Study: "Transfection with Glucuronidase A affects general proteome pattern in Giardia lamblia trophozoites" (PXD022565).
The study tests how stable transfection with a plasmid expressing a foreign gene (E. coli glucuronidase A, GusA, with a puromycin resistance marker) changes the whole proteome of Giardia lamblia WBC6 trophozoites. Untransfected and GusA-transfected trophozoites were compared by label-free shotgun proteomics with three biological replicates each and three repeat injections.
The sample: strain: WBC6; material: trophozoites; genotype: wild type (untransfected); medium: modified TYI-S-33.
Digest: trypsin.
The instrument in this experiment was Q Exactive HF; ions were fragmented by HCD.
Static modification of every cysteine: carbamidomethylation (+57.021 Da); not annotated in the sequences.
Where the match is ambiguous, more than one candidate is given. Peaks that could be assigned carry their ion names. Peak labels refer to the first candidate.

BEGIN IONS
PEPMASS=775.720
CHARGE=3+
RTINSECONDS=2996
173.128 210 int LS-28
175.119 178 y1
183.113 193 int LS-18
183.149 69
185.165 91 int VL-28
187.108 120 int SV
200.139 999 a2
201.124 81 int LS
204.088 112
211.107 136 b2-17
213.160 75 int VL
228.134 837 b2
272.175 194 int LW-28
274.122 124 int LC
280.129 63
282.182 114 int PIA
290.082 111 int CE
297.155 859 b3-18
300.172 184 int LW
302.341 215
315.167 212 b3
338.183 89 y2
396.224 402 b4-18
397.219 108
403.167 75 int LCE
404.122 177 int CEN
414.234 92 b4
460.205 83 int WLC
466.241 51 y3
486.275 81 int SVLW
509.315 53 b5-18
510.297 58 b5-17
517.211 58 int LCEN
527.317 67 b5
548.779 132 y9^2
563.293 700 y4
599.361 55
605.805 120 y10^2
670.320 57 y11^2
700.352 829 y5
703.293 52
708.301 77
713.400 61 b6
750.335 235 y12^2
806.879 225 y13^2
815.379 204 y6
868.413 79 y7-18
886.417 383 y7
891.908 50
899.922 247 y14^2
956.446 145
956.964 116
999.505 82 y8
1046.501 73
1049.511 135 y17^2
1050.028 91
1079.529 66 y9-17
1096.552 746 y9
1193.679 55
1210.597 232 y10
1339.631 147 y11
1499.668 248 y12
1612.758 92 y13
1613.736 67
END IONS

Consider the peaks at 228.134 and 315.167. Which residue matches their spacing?
The gap is 87.033, which matches serine (S), residue mass 87.032.

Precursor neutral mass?
First m/z − 1.00728, then × 3: 2324.138 Da.

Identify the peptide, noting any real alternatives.
NLSVLWLCENPIADHPQYR
Confidence: 99%

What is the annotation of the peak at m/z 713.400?
The ion b6 gives the peak at m/z 713.400; it corresponds to the first 6 residues (NLSVLW), charge 1+.

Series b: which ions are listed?
b2, b3, b4, b5 and b6.

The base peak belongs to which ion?
The peak at m/z 200.139 comes from a2, that is, the first 2 residues (NL), charge 1+, minus CO.